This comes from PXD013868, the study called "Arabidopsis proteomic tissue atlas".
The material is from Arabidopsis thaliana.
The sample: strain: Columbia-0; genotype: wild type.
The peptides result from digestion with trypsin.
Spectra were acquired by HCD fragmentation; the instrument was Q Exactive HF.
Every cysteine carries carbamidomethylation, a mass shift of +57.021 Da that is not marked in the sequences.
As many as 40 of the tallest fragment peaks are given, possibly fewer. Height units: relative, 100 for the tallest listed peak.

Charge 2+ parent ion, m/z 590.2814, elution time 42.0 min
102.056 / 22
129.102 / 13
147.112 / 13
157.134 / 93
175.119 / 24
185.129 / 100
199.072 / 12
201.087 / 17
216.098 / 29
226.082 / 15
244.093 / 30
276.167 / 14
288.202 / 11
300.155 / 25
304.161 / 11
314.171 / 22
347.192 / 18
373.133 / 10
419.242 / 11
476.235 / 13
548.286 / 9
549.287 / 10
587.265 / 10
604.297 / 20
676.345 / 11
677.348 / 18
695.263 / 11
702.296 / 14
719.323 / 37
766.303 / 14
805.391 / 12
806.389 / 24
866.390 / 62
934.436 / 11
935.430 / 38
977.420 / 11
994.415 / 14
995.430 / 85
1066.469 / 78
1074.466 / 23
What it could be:
1. IAEFDQEAEK | firm
PTMs: none
Theoretical neutral mass: 1178.5455 Da
Explained intensity: 62%
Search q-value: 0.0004
Order not fixed by the main ion series: A8-E9
Matched peaks:
m/z 102.056: immonium E
m/z 129.102: y1-H2O
m/z 147.112: y1
m/z 157.134: a2
m/z 185.129: b2
m/z 201.087: int. AE
m/z 314.171: b3
m/z 347.192: y3
m/z 476.235: y4
m/z 587.265: y5-NH3
m/z 604.297: y5
m/z 702.296: y6-NH3
m/z 719.323: y6
m/z 866.390: y7
m/z 977.420: y8-H2O
m/z 995.430: y8
m/z 1066.469: y9
Likely also present: NEEEQEMLR, 2+, precursor 589.26. Ions: y1 175.119, b2 244.093, y2 288.202, b3 373.133, y3 419.242, y4 548.286, y5 676.345, y6 805.391, y7 934.436